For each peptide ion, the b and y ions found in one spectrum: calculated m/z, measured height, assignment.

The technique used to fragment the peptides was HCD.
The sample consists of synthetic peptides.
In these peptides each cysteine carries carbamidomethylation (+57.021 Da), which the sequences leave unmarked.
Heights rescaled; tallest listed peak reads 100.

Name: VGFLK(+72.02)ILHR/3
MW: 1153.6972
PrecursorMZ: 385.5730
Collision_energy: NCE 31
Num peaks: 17
157.097 40 b2
175.119 100 y1
213.135 1 y3(2+)
304.166 15 b3
309.186 9 b5(2+)
312.178 69 y2
369.735 40 y5(2+)
417.250 3 b4
425.262 81 y3
426.277 51 y6(2+)
499.811 27 y7(2+)
528.322 65 y8(2+)
538.346 58 y4
617.366 1 b5
730.450 1 b6
738.462 88 y5
851.546 47 y6

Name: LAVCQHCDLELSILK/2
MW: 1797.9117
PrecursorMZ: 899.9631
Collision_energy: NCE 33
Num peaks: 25
147.113 93 y1
185.128 69 b2
260.197 100 y2
284.197 25 b3
373.281 23 y3
460.313 57 y4
549.247 20 b9(2+)
573.397 28 y5
613.768 52 b10(2+)
614.324 19 y10(2+)
709.345 31 b6
758.368 47 y12(2+)
807.903 31 y13(2+)
815.524 11 y7
869.376 12 b7
930.551 14 y8
984.403 43 b8
1090.581 47 y9
1097.487 50 b9
1226.529 92 b10
1227.640 37 y10
1339.613 39 b11
1355.699 22 y11
1426.645 37 b12
1515.729 22 y12

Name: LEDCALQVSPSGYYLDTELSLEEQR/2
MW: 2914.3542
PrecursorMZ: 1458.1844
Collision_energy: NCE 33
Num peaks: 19
175.119 29 y1
243.134 23 b2
303.178 48 y2
358.161 29 b3
432.220 35 y3
561.263 29 y4
589.229 80 b5
674.347 18 y5
702.313 38 b6
761.379 60 y6
830.371 37 b7
874.463 47 y7
1003.505 16 y8
1104.553 100 y9
1219.580 28 y10
1332.664 38 y11
1495.728 56 y12
1899.897 95 y16
1986.929 96 y17

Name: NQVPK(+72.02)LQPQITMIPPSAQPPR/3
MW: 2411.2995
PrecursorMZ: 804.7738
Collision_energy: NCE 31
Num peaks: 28
175.119 20 y1
243.109 36 b2
272.172 10 y2
342.177 23 b3
369.224 13 y3
376.706 9 y7(2+)
425.233 47 y8(2+)
439.230 2 b4
440.748 2 b7(2+)
481.775 1 y9(2+)
553.304 8 b9(2+)
609.846 6 b10(2+)
639.346 6 b5
655.352 3 y6
752.405 18 y7
782.432 2 b13(2+)
849.458 100 y8
879.485 1 b15(2+)
880.489 27 b7
958.519 1 b17(2+)
962.542 6 y9
1085.606 1 y19(2+)
1093.582 2 y10
1105.600 1 b9
1194.630 6 y11
1307.714 1 y12
1532.825 2 y14
1563.856 1 b13

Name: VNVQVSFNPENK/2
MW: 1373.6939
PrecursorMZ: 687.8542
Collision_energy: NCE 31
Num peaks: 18
147.113 21 y1
214.119 100 b2
261.156 21 y2
313.187 32 b3
441.246 18 b4
487.251 60 y4
540.314 8 b5
601.294 15 y5
638.320 3 y11(2+)
748.362 10 y6
774.414 1 b7
835.394 48 y7
934.463 40 y8
985.510 9 b9
1062.521 15 y9
1114.553 1 b10
1161.590 10 y10
1275.633 1 y11

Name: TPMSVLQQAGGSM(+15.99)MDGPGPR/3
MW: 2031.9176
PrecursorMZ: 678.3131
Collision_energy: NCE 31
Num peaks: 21
175.119 100 y1
199.108 24 b2
272.172 19 y2
365.171 9 y7(2+)
417.180 27 b4
426.246 31 y4
483.267 88 y5
516.249 26 b5
539.226 1 y11(2+)
598.294 84 y6
629.333 34 b6
702.803 7 y14(2+)
729.335 40 y7
757.391 21 b7
876.370 4 y8
885.450 8 b8
956.487 15 b9
1013.508 4 b10
1070.530 5 b11
1148.482 5 y12
1157.562 5 b12

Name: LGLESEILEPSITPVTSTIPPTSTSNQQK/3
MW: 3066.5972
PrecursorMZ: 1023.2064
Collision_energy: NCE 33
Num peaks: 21
147.113 4 y1
171.113 2 b2
284.197 2 b3
413.239 4 b4
495.746 2 y9(2+)
500.271 2 b5
544.273 36 y10(2+)
629.314 7 b6
705.353 2 y6
742.398 12 b7
792.385 4 y7
843.439 2 y16(2+)
855.482 6 b8
893.432 5 y8
984.525 16 b9
990.485 11 y9
1087.538 100 y10
1200.622 4 y11
1301.670 2 y12
1382.741 7 b13
1685.870 2 y16

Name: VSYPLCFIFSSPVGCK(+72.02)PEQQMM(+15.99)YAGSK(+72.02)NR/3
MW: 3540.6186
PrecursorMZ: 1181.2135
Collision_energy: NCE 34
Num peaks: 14
175.119 90 y1
289.162 31 y2
489.278 16 y3
576.310 31 y4
633.331 100 y5
704.369 53 y6
720.339 14 b6
814.364 17 y13(2+)
867.432 54 y7
914.422 15 y14(2+)
1014.467 23 y8
1145.508 13 y9
1264.587 12 b21(2+)
1627.720 46 y13

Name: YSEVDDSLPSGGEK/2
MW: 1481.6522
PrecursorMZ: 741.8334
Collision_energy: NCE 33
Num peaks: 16
147.113 5 y1
251.103 15 b2
276.155 2 y2
333.177 5 y3
380.145 15 b3
390.198 10 y4
477.230 6 y5
479.214 2 b4
574.283 100 y6
687.367 15 y7
774.399 19 y8
889.426 19 y9
1004.453 59 y10
1103.521 24 y11
1232.564 11 y12
1319.596 11 y13

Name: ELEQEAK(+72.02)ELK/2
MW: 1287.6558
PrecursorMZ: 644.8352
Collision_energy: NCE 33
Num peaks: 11
147.113 43 y1
243.134 23 b2
260.197 100 y2
372.177 6 b3
389.239 17 y3
459.251 3 y7(2+)
589.356 27 y4
660.393 49 y5
789.435 50 y6
917.494 34 y7
1046.536 41 y8

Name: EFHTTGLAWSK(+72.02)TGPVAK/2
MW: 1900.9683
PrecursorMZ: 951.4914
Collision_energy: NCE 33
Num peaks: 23
147.113 19 y1
218.150 55 y2
414.177 100 b3
414.271 44 y4
471.293 75 y5
515.225 30 b4
572.340 73 y6
616.273 5 b5
673.294 22 b6
694.383 6 y13(2+)
772.456 26 y7
786.378 21 b7
813.436 24 y15(2+)
857.415 21 b8
859.488 54 y8
1043.495 15 b9
1045.568 54 y9
1116.605 65 y10
1130.526 8 b10
1229.689 18 y11
1286.710 51 y12
1387.758 52 y13
1488.806 49 y14

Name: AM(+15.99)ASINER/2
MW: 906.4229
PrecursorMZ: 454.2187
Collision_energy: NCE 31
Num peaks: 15
175.119 11 y1
219.080 38 b2
290.117 7 b3
304.162 3 y2
309.664 1 y5(2+)
345.182 1 y6(2+)
377.149 1 b4
418.204 10 y3
418.700 4 y7(2+)
490.233 1 b5
531.289 12 y4
604.276 1 b6
618.321 39 y5
689.358 100 y6
836.393 1 y7